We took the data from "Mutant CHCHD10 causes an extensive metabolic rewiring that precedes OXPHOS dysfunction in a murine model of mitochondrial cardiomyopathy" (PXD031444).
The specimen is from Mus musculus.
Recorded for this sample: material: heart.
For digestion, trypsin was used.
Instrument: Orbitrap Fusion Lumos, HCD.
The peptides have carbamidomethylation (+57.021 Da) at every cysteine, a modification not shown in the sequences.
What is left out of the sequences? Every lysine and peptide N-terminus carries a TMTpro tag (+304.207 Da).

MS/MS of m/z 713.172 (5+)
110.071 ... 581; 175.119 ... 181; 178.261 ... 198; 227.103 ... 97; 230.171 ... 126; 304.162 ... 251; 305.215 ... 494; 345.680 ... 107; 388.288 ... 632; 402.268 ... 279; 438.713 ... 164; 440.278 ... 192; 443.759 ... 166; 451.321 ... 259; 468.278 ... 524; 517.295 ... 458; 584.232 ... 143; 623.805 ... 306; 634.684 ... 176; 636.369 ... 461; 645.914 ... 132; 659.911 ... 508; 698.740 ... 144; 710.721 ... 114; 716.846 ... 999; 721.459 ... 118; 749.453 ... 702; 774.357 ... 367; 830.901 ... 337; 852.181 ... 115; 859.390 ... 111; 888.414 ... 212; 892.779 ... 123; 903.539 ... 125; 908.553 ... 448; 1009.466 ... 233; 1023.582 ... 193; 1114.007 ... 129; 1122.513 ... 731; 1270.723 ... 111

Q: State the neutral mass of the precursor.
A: The expression (m/z − 1.00728) × 5 evaluates to 3560.824 Da.

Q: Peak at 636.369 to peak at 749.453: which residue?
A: The gap is 113.084, which matches leucine or isoleucine (L/I), residue mass 113.084.

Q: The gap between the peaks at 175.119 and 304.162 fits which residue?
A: Spacing 129.043 -> glutamate (E), residue mass 129.043.

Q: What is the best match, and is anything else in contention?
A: YPALHKPENQDIDWGALEGETREER 99%

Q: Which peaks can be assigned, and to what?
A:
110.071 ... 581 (imm. H); 175.119 ... 181 (y1+); 178.261 ... 198 (n/a); 227.103 ... 97 (int. PE); 230.171 ... 126 (n/a); 304.162 ... 251 (y2+); 305.215 ... 494 (tag ion); 345.680 ... 107 (y5++); 388.288 ... 632 (n/a); 402.268 ... 279 (n/a); 438.713 ... 164 (y7++); 440.278 ... 192 (b6+++); 443.759 ... 166 (b5++); 451.321 ... 259 (n/a); 468.278 ... 524 (b1+); 517.295 ... 458 (n/a); 584.232 ... 143 (int. PENQD); 623.805 ... 306 (y11++); 634.684 ... 176 (b11+++); 636.369 ... 461 (b3+); 645.914 ... 132 (n/a); 659.911 ... 508 (b6++); 698.740 ... 144 (n/a); 710.721 ... 114 (b13+++); 716.846 ... 999 (y12++); 721.459 ... 118 (a4+); 749.453 ... 702 (b4+); 774.357 ... 367 (y13++); 830.901 ... 337 (y14++); 852.181 ... 115 (n/a); 859.390 ... 111 (y7-NH3+); 888.414 ... 212 (y15++); 892.779 ... 123 (y20+++); 903.539 ... 125 (n/a); 908.553 ... 448 (n/a); 1009.466 ... 233 (y17++); 1023.582 ... 193 (n/a); 1114.007 ... 129 (y19-NH3++); 1122.513 ... 731 (y19++); 1270.723 ... 111 (n/a)

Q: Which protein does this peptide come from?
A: Plastin-2 (Lcp1, Q61233), residues 374 to 398.

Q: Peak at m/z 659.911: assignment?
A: The peak at m/z 659.911 belongs to b6++, i.e. the first 6 residues (YPALHK), charge 2+.